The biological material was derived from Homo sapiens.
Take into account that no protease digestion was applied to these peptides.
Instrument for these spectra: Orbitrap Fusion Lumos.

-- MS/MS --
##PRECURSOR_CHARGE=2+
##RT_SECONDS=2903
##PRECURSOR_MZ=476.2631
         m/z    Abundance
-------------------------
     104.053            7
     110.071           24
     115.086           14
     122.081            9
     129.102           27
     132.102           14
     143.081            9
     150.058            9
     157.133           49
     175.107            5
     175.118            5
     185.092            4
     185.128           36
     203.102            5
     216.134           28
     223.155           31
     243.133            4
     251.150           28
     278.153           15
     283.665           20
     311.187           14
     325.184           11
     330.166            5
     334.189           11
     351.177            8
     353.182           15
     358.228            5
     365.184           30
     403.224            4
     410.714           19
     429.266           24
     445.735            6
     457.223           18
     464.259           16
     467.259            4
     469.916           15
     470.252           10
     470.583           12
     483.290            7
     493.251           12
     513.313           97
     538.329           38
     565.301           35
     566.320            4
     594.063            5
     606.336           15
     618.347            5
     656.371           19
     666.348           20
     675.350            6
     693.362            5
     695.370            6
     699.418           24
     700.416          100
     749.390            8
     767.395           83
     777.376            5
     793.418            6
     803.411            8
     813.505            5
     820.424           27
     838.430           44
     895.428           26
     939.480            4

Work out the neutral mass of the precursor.
Result 950.512 Da; calc: (m/z − 1.00728) × 2.

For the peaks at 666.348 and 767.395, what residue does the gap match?
gap=101.047; residue=threonine (T); residue mass=101.048

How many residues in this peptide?
9 residues long.

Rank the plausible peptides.
1. LATTSISKM	secure

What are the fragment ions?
{"y1": 150.058, "y2": 278.153, "y3": 365.184, "y5": 565.301, "y6": 666.348, "y7": 767.395, "y8": 838.430, "b2": 185.128, "y7-H2O": 749.390, "y8-H2O": 820.424, "y8-H2O 2+": 410.714, "a2": 157.133, "precursor-H2O 2+": 467.259, "imm. M": 104.053}